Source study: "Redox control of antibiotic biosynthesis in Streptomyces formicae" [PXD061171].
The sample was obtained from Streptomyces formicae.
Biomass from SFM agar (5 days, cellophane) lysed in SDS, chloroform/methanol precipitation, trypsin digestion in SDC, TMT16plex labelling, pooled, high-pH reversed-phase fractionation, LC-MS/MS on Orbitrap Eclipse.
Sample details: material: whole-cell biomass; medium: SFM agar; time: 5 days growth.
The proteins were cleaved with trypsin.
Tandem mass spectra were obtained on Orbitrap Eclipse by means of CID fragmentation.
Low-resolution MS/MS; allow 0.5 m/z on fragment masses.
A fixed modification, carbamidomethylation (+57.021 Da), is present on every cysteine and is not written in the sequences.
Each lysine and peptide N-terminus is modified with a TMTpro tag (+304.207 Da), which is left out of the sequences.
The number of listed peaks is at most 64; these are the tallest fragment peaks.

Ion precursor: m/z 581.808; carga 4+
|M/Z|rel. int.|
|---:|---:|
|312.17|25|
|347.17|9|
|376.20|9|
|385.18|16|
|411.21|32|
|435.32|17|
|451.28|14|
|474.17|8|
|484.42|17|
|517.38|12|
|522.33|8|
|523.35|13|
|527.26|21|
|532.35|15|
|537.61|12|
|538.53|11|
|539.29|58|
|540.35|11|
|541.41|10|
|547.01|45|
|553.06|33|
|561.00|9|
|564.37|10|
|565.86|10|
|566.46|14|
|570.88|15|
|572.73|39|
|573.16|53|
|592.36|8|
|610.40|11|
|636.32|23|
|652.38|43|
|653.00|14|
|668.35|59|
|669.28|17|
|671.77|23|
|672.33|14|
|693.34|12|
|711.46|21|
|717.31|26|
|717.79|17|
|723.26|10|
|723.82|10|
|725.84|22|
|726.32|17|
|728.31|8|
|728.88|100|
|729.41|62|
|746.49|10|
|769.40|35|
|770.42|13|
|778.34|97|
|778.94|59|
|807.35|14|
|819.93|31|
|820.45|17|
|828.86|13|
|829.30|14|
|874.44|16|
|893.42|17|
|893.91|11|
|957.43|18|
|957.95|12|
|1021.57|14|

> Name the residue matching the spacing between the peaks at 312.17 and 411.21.
They sit 99.04 apart, and that matches valine (V) (residue mass 99.07).

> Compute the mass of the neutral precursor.
2323.203 Da, where the mass equals 4 times (m/z − 1.00728).

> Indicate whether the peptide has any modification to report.
None to report.

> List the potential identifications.
AFSTYFHLANVTEQVHR
Estimated confidence: 0.99

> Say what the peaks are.
312.17 y(2) | 376.20 b(1) | 385.18 y(6)^2 | 411.21 y(3) | 522.33 y(4)-NH3 | 523.35 b(2) | 527.26 y(9)^2 | 539.29 y(4) | 540.35 y(4) 13C | 592.36 b(3)-H2O | 610.40 b(3) | 636.32 b(8)^2 | 652.38 y(11)^2 | 668.35 y(5) | 669.28 y(5) 13C | 671.77 b(9)^2 | 693.34 b(4)-H2O | 711.46 b(4) | 725.84 y(12)^2 | 728.88 b(10)^2 | 769.40 y(6) | 770.42 y(6) 13C | 778.34 b(11)^2 | 807.35 y(13)^2 | 819.93 b(12)-H2O^2 | 828.86 b(12)^2 | 874.44 b(5) | 893.42 b(13)^2 | 957.43 b(14)^2 | 1021.57 b(6)

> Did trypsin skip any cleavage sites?
Zero.

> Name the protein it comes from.
Phosphoenolpyruvate carboxylase (ppc, A0A291Q9V6), residues 81 to 97.